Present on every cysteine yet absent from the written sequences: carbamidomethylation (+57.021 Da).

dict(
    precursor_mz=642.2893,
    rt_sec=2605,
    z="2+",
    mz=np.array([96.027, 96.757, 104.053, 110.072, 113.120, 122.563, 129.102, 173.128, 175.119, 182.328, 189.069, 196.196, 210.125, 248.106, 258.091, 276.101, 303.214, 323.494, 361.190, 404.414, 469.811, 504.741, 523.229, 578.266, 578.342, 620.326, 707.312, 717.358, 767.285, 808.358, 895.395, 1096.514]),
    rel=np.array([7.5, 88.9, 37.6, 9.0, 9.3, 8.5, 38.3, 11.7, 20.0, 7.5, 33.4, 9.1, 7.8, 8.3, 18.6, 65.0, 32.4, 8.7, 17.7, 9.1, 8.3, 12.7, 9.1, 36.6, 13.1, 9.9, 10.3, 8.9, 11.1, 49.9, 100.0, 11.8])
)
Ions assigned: 303.214 y(2) +RK | 578.266 y(4) +CD | 707.312 y(5) +E | 808.358 y(6) +T | 895.395 y(7) +S | 504.741 y(8)^2+ +L | 189.069 b(2) +MG | 276.101 b(3) +S | 129.102 y(1)-18 | 258.091 b(3)-18 | 248.106 a(3) | 104.053 immonium M
Possible peptides:
1. MGSLSTECDRK [very strong]
Modifications: only the fixed ones
Formula: C49H86N16O20S2
Calculated monoisotopic mass: 1282.5646 Da
Share of listed intensity explained: 61%
Bonds covered: 7 of 10
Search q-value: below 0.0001
From protein: Uncharacterized protein (TRIADDRAFT_24524, B3RUG1)
Residues: 1106-1116
Precursor neutral mass: 1282.564 Da
Stretches of unproven order: M1-G2, C8-D9, R10-K11

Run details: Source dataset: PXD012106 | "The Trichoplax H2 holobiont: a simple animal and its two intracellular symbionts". Biological source: Trichoplax sp. H2. Recorded for this sample: material: whole animals. The proteins were cleaved with trypsin. Peptides were fragmented with HCD and the spectra were recorded on Q Exactive.